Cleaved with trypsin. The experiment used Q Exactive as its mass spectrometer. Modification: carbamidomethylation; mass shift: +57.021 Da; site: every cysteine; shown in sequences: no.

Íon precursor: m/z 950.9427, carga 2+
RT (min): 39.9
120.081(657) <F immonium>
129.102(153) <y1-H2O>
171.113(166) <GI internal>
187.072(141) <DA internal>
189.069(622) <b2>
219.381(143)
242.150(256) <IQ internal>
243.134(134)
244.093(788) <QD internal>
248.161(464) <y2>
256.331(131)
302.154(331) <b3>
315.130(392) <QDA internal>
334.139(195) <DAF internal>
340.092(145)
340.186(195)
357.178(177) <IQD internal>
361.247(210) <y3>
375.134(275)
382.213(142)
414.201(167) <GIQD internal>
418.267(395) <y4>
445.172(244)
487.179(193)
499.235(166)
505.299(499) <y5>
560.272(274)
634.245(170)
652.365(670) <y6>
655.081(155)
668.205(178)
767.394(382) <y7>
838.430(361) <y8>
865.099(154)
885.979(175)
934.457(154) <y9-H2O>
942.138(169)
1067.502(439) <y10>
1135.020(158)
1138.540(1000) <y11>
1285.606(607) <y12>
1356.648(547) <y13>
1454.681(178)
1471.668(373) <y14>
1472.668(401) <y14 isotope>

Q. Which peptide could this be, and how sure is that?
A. {"MGIQDAFADNADFSGLTK": "99%"}

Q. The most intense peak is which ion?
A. The signal at m/z 1138.540 corresponds to y11, namely the last 11 residues (ADNADFSGLTK), charge 1+.

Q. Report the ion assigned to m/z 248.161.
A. m/z 248.161 is due to y2, that is, the last 2 residues (TK), charge 1+.

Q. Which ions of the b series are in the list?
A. b2 and b3.

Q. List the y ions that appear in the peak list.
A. y2, y3, y4, y5, y6, y7, y8, y10, y11, y12, y13 and y14.